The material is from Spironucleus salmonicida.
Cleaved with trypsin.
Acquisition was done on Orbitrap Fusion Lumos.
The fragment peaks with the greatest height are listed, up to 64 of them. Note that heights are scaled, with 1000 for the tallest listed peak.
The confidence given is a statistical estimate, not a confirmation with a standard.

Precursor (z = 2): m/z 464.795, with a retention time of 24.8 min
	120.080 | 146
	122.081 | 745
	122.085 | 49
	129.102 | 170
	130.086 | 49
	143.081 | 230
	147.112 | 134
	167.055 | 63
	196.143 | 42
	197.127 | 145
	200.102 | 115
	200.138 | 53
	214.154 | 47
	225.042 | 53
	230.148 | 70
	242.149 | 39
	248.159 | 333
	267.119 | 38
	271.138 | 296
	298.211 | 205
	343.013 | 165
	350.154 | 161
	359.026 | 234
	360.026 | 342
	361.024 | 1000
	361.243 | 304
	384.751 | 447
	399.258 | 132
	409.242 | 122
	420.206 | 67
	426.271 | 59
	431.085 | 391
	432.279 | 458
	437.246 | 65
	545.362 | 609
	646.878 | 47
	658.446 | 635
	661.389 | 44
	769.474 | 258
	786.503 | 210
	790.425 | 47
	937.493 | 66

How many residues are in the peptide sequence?
Residues: 9.

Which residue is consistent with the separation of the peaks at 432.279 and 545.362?
That is a gap of 113.083, so it matches leucine or isoleucine (L/I) (residue mass 113.084).

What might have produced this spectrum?
AAQILALTK, 99%

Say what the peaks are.
y6 at 658.45, y5 at 545.36, y4 at 432.28, y7-H2O 2+ at 384.75, y2 at 248.16, y3 at 361.24, b3 at 271.14, y7-NH3 at 769.47, b2 at 143.08, y7 at 786.50, ILA internal at 298.21, y1-H2O at 129.10, y1 at 147.11, LALT internal at 399.26, AQ internal at 200.10, y2-H2O at 230.15, AQIL internal at 426.27, y1-NH3 at 130.09, QI-CO internal at 214.15, QI internal at 242.15